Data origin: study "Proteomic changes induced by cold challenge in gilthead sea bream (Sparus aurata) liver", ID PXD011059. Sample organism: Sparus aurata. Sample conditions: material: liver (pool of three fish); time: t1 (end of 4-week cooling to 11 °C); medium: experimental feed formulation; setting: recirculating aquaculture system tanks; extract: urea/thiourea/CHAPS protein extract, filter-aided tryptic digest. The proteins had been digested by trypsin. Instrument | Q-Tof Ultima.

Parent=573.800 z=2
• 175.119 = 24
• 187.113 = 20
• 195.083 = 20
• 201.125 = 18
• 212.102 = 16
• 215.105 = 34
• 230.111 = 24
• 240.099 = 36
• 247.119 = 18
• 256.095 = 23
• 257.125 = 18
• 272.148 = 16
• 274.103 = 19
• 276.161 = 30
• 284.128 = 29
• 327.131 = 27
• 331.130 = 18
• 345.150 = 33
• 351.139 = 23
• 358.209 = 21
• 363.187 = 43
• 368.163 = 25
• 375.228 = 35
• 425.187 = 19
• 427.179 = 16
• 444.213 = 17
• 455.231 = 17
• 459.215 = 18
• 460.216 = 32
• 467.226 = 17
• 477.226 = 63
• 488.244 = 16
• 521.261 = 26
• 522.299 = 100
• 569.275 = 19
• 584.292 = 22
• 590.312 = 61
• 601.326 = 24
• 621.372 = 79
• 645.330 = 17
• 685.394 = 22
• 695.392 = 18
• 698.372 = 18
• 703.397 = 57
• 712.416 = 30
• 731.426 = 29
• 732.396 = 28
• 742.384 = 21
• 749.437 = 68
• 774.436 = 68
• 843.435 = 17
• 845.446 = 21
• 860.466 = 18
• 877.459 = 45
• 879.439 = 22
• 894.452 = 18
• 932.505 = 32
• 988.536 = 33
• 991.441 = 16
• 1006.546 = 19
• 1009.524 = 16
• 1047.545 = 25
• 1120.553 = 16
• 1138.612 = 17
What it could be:
1) VDSAALLNSEK: near certain, 99%
Explained intensity: 37%; Bond coverage: 9 of 10; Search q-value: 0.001; Neutral mass: 1145.585 Da
Annotation:
187.113 a2
212.102 internal-SAA-H2O
215.105 b2
230.111 internal-SAA
256.095 internal-DSA-H2O
274.103 internal-DSA
276.161 y2
284.128 b3-H2O
331.130 internal-NSE
363.187 y3
444.213 b5
459.215 y4-H2O
460.216 y4-NH3
477.226 y4
590.312 y5
685.394 y6-H2O
703.397 y6
774.436 y7
845.446 y8
932.505 y9
1047.545 y10